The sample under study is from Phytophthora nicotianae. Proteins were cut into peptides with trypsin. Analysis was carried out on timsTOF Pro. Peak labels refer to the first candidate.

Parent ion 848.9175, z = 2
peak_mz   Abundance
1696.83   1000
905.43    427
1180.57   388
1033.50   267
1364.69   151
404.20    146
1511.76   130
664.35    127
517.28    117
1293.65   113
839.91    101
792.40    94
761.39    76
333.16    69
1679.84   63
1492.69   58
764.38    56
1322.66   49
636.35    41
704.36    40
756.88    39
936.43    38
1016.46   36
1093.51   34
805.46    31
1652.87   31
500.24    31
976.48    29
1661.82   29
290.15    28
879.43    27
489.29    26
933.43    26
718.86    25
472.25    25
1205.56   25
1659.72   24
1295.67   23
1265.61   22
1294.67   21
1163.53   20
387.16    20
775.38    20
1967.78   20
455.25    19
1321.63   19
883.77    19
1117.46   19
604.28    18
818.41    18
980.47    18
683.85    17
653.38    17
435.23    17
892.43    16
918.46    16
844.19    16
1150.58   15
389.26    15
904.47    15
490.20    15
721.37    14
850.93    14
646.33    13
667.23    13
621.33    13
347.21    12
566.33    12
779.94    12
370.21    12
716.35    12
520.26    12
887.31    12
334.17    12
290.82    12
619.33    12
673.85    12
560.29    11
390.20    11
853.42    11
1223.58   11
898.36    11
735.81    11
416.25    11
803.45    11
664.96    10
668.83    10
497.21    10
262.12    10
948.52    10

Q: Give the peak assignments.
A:
m/z 290.15: y2
m/z 333.16: b3
m/z 387.16: b4-NH3
m/z 404.20: b4
m/z 489.29: a5
m/z 500.24: b5-NH3
m/z 517.28: b5
m/z 636.35: a6
m/z 646.33: b6-H2O
m/z 664.35: b6
m/z 673.85: y13-H2O^2+
m/z 704.36: y6
m/z 761.39: y7
m/z 775.38: b7-NH3
m/z 792.40: b7
m/z 839.91: precursor-H2O^2+
m/z 905.43: y9
m/z 918.46: b9-H2O
m/z 976.48: b10-NH3
m/z 1016.46: y10-NH3
m/z 1033.50: y10
m/z 1163.53: y11-NH3
m/z 1180.57: y11
m/z 1205.56: b12-H2O
m/z 1223.58: b12
m/z 1293.65: y12
m/z 1364.69: y13
m/z 1511.76: y14

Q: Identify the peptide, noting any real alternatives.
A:
1. NAFALFQGSGTEAIDR (prob. 0.99)

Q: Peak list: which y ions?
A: y2, y6, y7, y9, y10, y11, y12, y13 and y14.

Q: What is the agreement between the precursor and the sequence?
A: Error -0.7 ppm vs. calculated m/z 848.9181.

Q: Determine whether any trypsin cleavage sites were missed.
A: No missed cleavages.